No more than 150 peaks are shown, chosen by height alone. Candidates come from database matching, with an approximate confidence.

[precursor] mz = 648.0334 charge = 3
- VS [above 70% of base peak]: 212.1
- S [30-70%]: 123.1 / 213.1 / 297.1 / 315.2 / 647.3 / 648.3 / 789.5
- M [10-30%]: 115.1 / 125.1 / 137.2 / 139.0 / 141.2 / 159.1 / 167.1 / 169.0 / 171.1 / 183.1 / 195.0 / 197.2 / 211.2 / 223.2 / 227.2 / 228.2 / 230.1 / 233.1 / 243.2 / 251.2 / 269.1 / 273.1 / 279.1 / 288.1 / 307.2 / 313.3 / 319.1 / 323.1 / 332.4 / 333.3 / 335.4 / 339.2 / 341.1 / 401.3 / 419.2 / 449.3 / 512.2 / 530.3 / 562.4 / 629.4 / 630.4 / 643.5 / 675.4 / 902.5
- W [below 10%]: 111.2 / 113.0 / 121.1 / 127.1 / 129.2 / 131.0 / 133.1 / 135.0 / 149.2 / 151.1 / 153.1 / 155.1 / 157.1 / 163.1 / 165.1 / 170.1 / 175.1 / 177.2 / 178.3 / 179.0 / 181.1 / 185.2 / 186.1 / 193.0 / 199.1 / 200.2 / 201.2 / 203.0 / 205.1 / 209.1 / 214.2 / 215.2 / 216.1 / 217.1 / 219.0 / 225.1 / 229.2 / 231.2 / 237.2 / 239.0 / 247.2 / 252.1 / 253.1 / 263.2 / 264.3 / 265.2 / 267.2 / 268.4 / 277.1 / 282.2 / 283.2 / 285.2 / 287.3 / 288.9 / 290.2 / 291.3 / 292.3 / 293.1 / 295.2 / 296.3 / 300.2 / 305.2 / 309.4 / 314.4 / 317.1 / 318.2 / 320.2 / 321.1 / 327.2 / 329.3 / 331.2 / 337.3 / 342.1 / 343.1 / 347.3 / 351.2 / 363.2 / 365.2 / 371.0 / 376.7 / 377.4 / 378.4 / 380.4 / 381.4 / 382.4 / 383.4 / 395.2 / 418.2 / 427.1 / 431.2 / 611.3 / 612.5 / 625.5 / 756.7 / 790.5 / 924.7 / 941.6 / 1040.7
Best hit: TGEIEILANVLNILNTSK
Certainty: high, 99%
Elemental formula: C85H148N22O29 | Calculated monoisotopic mass: 1941.0783 Da | Precursor mass error: +0.1 ppm | Matched intensity: 13% | Cleavages seen: 10 of 17 | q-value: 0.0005 | Source protein: Aspartate--tRNA ligase (aspS, P57401) | Measured neutral mass: 1941.078 Da | Residues whose order the peaks leave open: T1-G2, I6-N9, N15-K18
Interpreted peaks: y1-H2O+ = 129.2, b2+ = 159.1, y2-NH3+ = 217.1, b3+ = 288.1, b4+ = 401.3, y4-H2O+ = 431.2, y4+ = 449.3, b5-H2O+ = 512.2, b5+ = 530.3, y5+ = 562.4, y6+ = 675.4, y7+ = 789.5, y7+ iso1 = 790.5, y8+ = 902.5, b9+ = 941.6

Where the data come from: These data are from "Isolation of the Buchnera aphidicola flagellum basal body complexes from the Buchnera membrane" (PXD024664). The specimen is from Buchnera aphidicola str. APS (Acyrthosiphon pisum). Sample conditions: strain: APS (symbiont of Acyrthosiphon pisum); material: Buchnera cells isolated from pea aphids; host: Acyrthosiphon pisum line LSR1, 4th instar. Digestion protease: trypsin. MS used: Orbitrap Fusion. The fragment scans are low resolution (about ±0.5 m/z).